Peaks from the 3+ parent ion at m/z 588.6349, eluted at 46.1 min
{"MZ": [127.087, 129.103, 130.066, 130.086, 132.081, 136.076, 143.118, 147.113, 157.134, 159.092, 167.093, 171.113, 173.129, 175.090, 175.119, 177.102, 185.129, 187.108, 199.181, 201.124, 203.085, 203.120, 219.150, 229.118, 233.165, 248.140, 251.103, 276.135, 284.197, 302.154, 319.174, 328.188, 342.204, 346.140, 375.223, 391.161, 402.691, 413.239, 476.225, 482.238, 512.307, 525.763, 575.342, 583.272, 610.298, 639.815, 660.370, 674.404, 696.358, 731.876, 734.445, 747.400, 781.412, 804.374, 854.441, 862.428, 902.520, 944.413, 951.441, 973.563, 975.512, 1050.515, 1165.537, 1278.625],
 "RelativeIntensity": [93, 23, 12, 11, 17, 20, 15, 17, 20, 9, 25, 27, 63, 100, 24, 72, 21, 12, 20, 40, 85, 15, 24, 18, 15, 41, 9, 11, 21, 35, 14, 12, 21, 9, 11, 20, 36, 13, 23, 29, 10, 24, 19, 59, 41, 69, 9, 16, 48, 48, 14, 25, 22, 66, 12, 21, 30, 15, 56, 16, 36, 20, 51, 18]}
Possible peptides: {"AMVALIDVFH(cam)QYSGR": "strong, 90%"}
Elemental formula: C79H122N22O22S; Calculated monoisotopic mass: 1762.8825 Da; Error: +0.2 ppm; Taxon: Homo sapiens; Neutral mass: 1762.883 Da; Order taken from the database: A1-M2, S13-G14
Fragment matches: 175.090 is a2; 203.085 is b2; 639.815 is y10(2+); 804.374 is y6; 583.272 is y9(2+); 951.441 is y7; 1165.537 is y9; 731.876 is y12(2+); 696.358 is y11(2+); 610.298 is y5; 201.124 is int(ID-28); 402.691 is y6(2+); 302.154 is b3; 482.238 is y4; 171.113 is int(VA); 525.763 is y8(2+); 175.119 is y1; 476.225 is y7(2+); 781.412 is y13(2+); 185.129 is int(AL); 284.197 is int(VAL); 342.204 is int(LID); 136.076 is immonium Y; 157.134 is int(AL-28); 1050.515 is y8; 1278.625 is y10; 229.118 is int(ID); 143.118 is int(VA-28); 319.174 is y3; 413.239 is int(ALID); 328.188 is int(IDV); 251.103 is int(YS)

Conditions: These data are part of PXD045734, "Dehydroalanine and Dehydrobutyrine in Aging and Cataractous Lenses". Sample organism: Homo sapiens. The digest was prepared with trypsin. Spectra from Q Exactive, fragmentation method HCD.